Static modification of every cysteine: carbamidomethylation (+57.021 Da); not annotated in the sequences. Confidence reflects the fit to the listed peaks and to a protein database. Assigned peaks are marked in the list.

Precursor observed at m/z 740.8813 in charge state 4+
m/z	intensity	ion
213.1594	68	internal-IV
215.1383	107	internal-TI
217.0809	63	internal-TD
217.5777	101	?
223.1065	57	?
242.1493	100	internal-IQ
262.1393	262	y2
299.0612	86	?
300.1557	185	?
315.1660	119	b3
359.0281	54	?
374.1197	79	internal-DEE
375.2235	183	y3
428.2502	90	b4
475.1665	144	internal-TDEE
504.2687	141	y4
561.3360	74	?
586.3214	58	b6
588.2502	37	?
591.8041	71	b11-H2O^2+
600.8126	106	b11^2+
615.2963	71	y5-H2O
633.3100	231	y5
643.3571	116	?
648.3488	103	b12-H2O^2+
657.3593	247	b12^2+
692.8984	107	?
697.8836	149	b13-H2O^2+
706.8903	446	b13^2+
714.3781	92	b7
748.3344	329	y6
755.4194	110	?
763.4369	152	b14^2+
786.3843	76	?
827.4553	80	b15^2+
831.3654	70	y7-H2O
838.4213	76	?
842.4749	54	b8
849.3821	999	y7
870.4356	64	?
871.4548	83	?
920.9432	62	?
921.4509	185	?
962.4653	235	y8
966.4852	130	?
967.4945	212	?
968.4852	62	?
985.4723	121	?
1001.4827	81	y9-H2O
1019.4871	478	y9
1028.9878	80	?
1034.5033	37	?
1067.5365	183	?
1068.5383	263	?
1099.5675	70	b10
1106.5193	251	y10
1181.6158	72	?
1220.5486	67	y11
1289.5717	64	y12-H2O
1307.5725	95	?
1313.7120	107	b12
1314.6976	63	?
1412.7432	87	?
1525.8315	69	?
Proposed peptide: AKDLGTQKEQTIVIQSNSGLTDEEIDK (prob. 99%)
Modifications: none; Molecular formula: C124H210N34O49; Calculated mass: 2959.4986 Da; Error: -0.8 ppm; Intensity explained: 67%; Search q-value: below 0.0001; Neutral mass: 2959.496 Da; Residues whose order the peaks leave open: A1-D3, G5-T6, E9-Q10, D26-K27

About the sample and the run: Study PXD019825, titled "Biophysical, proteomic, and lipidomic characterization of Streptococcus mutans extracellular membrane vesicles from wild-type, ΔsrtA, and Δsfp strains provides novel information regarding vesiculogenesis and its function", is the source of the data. The sample analysed here came from Streptococcus mutans serotype C. Conditions of this sample: material: cytoplasmic membrane; medium: Terleckyj defined medium; genotype: srtA deletion. Digest: trypsin. The instrument in this experiment was Q Exactive HF.